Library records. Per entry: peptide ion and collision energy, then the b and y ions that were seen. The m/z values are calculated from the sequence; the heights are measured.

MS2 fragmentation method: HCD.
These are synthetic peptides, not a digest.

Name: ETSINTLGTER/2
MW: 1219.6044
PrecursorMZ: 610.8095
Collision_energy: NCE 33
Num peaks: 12
175.119 13 y1
231.098 9 b2
304.162 4 y2
318.130 7 b3
405.209 6 y3
462.231 54 y4
575.315 34 y5
676.362 38 y6
790.405 100 y7
903.489 18 y8
990.521 39 y9
1091.569 2 y10

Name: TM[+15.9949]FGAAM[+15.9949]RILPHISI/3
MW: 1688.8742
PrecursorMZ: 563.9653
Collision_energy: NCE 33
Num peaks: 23
110.071 27 imm. H
132.102 11 y1
219.134 48 y2
249.090 100 b2
332.218 10 y3
396.159 10 b3
449.699 6 b8 2+
453.180 1 b4
469.277 10 y4
506.241 19 b9 2+
548.321 6 y9 2+
562.783 20 b10 2+
566.330 57 y5
583.839 6 y10 2+
611.310 10 b11 2+
619.358 6 y11 2+
647.869 47 y12 2+
679.414 5 y6
679.839 20 b12 2+
721.403 63 y13 2+
794.921 5 y14 2+
1011.475 3 b9
1124.559 10 b10

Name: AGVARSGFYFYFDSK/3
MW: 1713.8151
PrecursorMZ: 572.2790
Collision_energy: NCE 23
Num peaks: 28
129.066 11 b2
147.113 5 y1
228.134 10 b3
234.145 30 y2
299.171 1 b4
330.155 16 y5 2+
349.172 11 y3
373.701 13 b8 2+
403.690 34 y6 2+
455.233 31 b9 2+
485.221 28 y7 2+
496.240 51 y4
528.767 22 b10 2+
542.305 2 b6
558.755 2 y8 2+
599.326 8 b7
610.298 6 b11 2+
659.304 100 y5
708.833 8 y11 2+
741.346 2 b13 2+
744.351 73 y12 2+
746.394 60 b8
793.886 36 y13 2+
806.372 73 y6
822.396 57 y14 2+
909.458 52 b9
969.435 17 y7
1056.526 17 b10

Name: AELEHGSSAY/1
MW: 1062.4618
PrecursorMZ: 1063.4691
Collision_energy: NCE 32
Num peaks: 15
182.081 2 y1
201.087 19 b2
253.118 3 y2
314.171 17 b3
443.214 9 b4
484.204 1 y5
580.273 69 b5
621.263 100 y6
637.294 55 b6
724.326 40 b7
750.305 12 y7
811.358 24 b8
863.389 12 y8
882.395 22 b9
992.432 2 y9

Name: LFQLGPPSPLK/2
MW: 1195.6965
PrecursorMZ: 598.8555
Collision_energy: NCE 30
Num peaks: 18
147.113 6 y1
260.197 1 y2
261.160 23 b2
319.697 4 y6 2+
348.208 5 y7 2+
357.250 19 y3
389.218 42 b3
444.282 5 y4
468.779 3 y9 2+
502.302 4 b4
541.334 12 y5
542.313 3 y10 2+
559.324 4 b5
638.387 55 y6
695.409 100 y7
808.493 55 y8
936.551 27 y9
1083.620 5 y10

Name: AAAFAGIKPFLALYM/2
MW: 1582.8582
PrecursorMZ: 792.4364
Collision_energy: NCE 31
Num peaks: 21
143.081 15 b2
150.058 16 y1
214.119 32 b3
313.122 100 y2
361.187 20 b4
426.206 2 y3
432.224 12 b5
487.777 2 b10 2+
489.246 20 b6
544.319 6 b11 2+
579.837 4 b12 2+
602.330 21 b7
730.425 4 b8
854.448 3 y7
974.546 6 b10
982.543 4 y8
1087.630 9 b11
1152.649 4 y10
1158.667 35 b12
1223.686 3 y11
1271.751 18 b13

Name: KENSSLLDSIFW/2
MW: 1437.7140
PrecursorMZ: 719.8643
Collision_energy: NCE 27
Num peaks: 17
205.097 57 y1
352.166 100 y2
386.714 2 b7 2+
444.227 2 b8 2+
459.220 1 b4
465.250 1 y3
487.743 7 b9 2+
544.285 2 b10 2+
546.252 2 b5
617.819 1 b11 2+
659.336 8 b6
772.420 12 b7
780.393 2 y6
887.447 13 b8
974.479 24 b9
1087.563 86 b10
1234.631 39 b11

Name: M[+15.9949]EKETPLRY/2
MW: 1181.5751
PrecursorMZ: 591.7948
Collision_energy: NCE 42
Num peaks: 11
182.081 6 y1
274.663 2 y4 2+
277.085 8 b2
338.182 14 y2
451.266 11 y3
453.756 4 y7 2+
548.319 81 y4
649.367 80 y5
778.409 100 y6
906.504 47 y7
1035.547 12 y8

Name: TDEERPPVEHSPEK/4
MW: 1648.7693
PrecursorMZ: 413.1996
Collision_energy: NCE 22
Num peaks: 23
147.113 5 y1
217.082 20 b2
230.624 3 y4 2+
299.153 6 y5 2+
316.138 2 b5 2+
340.510 1 y9 3+
363.674 2 y6 2+
373.208 6 y3
392.544 3 y10 3+
397.519 2 b10 3+
426.530 2 b11 3+
435.558 13 y11 3+
460.240 7 y4
461.735 3 y8 2+
478.572 59 y12 3+
501.895 2 b13 3+
510.261 6 y9 2+
516.914 100 y13 3+
588.312 2 y10 2+
595.775 2 b10 2+
597.299 3 y5
652.833 7 y11 2+
726.342 3 y6

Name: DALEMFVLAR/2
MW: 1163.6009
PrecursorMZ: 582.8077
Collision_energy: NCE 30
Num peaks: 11
175.119 14 y1
187.071 29 b2
246.156 8 y2
300.155 21 b3
359.240 19 y3
429.198 16 b4
458.309 25 y4
605.377 58 y5
736.417 86 y6
865.460 100 y7
978.544 16 y8

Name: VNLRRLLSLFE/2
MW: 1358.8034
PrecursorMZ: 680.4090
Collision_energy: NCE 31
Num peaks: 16
148.060 16 y1
214.119 12 b2
295.129 100 y2
320.206 4 b5 2+
376.748 4 b6 2+
408.213 4 y3
433.290 17 b7 2+
476.806 19 b8 2+
483.304 8 b4
495.245 7 y4
533.348 29 b9 2+
573.853 17 y9 2+
606.882 98 b10 2+
630.875 10 y10 2+
639.405 10 b5
877.514 12 y7

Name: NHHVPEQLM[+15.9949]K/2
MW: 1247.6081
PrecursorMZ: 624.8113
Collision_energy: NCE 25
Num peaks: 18
147.113 3 y1
252.109 100 b2
294.148 9 y2
389.168 27 b3
407.232 3 y3
421.699 3 b7 2+
478.241 5 b8 2+
488.236 48 b4
499.260 17 y8 2+
535.291 5 y4
551.759 13 b9 2+
567.790 15 y9 2+
761.386 81 y6
842.390 2 b7
860.455 25 y7
955.474 7 b8
997.514 65 y8
1102.510 5 b9

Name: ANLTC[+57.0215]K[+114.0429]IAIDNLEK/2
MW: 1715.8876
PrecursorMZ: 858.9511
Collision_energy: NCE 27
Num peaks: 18
147.113 16 y1
186.087 34 b2
276.155 9 y2
299.171 19 b3
400.219 21 b4
503.282 18 y4
618.309 34 y5
659.345 16 y10 2+
709.869 19 y11 2+
731.393 30 y6
766.411 26 y12 2+
802.430 100 y7
915.515 63 y8
986.509 12 b8
1099.593 12 b9
1157.652 28 y9
1317.683 33 y10
1418.731 18 y11